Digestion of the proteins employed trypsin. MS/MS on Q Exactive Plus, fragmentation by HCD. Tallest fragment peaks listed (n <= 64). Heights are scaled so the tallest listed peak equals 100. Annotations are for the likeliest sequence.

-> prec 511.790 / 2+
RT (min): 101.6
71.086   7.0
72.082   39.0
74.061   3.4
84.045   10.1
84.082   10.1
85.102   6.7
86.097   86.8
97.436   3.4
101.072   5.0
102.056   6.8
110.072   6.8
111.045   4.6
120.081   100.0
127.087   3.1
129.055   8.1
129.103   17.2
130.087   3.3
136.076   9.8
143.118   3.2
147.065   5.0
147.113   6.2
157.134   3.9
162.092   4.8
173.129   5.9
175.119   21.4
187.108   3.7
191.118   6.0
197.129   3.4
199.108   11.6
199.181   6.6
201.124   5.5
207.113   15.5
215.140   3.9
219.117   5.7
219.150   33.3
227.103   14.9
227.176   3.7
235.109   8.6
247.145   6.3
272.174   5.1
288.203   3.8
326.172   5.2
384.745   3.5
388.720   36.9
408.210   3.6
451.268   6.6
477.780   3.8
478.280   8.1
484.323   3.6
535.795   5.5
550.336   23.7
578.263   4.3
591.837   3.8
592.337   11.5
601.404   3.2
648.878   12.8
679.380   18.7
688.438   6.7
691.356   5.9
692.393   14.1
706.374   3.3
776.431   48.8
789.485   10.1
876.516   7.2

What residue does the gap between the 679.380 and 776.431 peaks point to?
The gap comes to 97.051. The residue that fits is proline (P), residue mass 97.053.

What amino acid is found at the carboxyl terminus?
Arginine, written R.

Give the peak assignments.
* 175.12 = y1 +R
* 451.27 = y3 +LY
* 550.34 = y4 +V
* 679.38 = y5 +E
* 776.43 = y6 +P
* 388.72 = y6²⁺
* 247.15 = b2 +VF
* 219.15 = a2
* 199.11 = int PE-CO
* 227.10 = int PE
* 326.17 = int PEV
* 72.08 = imm(V)
* 84.05 = imm(E-H2O)
* 86.10 = imm(L/I)
* 102.06 = imm(E)
* 120.08 = imm(F)
* 136.08 = imm(Y)

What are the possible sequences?
- VFPEVLYR (confidence 99%)

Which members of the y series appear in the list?
y1, y3, y4, y5 and y6.

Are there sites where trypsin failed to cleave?
None.

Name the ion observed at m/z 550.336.
The ion y4 accounts for m/z 550.336: the last 4 residues (VLYR), charge 1+.